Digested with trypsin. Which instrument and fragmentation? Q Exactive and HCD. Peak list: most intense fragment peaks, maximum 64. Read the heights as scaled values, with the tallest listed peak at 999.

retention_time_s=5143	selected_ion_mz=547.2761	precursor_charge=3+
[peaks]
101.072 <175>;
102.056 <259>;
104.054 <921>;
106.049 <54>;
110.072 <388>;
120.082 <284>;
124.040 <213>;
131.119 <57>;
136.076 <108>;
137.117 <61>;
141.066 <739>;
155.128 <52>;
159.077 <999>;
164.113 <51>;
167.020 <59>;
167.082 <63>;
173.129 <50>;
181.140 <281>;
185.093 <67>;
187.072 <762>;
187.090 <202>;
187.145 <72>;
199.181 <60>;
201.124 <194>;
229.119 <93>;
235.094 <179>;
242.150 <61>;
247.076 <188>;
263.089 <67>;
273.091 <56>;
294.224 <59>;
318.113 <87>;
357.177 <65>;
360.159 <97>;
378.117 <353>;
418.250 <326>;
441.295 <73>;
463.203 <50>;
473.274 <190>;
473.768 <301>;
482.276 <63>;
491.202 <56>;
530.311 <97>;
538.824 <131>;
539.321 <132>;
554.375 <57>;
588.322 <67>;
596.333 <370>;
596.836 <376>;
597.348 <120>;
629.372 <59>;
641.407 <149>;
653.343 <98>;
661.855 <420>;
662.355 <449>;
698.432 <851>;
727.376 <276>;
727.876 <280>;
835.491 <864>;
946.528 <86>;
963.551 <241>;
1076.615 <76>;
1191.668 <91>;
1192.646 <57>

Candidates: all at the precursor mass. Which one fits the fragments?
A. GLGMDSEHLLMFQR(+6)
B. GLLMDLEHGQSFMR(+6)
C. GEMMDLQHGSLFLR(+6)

Option C, GEMMDLQHGSLFLR(+6).

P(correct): 99%
Peak labels: 159.077 = a2, 104.054 = imm(M), 835.491 = y7, 698.432 = y6, 187.072 = b2, 662.355 = y11^2+i, 661.855 = y11^2, 110.072 = imm(H), 596.836 = y10^2+i, 596.333 = y10^2, 378.117 = internal MMD, 418.250 = y7^2, 473.768 = y8-NH3^2, 120.082 = imm(F), 181.140 = y1, 727.876 = y12^2+i, 727.376 = y12^2, 102.056 = imm(E), 963.551 = y8, 201.124 = internal SL, 473.274 = y8-H2O^2, 247.076 = internal MD, 235.094 = internal MM-CO, 101.072 = imm(Q), 641.407 = y5, 539.321 = y9^2+i, 538.824 = y9^2, 653.343 = y11-NH3^2, 360.159 = internal MDL, 530.311 = y9-NH3^2, 229.119 = internal DL, 1191.668 = y10, 318.113 = b3, 946.528 = y8-NH3, 441.295 = y3, 263.089 = internal MM, 357.177 = internal DLQ, 482.276 = y8^2, 242.150 = internal LQ, 294.224 = y2, 554.375 = y4, 491.202 = b9-H2O^2, 164.113 = y1-NH3, 173.129 = internal SL-CO